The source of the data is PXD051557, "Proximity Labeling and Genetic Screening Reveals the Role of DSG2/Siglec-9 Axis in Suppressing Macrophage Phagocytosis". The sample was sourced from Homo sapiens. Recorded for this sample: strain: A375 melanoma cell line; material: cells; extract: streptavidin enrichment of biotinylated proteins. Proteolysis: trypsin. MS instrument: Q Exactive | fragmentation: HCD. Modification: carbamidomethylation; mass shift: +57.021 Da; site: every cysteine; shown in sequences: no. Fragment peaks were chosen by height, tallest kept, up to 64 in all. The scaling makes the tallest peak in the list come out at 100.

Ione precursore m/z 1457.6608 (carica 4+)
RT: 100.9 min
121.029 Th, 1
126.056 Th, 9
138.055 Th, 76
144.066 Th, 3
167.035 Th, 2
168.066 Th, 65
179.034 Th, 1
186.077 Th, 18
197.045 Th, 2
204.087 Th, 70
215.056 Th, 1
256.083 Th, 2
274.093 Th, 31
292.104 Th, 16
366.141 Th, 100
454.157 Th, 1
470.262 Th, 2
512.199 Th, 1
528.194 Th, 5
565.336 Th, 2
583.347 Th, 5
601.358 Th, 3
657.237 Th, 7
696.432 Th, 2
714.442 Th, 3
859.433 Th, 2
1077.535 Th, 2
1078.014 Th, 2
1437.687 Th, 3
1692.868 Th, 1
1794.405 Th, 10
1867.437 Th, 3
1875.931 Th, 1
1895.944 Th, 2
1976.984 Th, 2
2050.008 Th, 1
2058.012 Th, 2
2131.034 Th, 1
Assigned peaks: nothing assigned
Peptide call: none found
Neutral mass: 5826.614 Da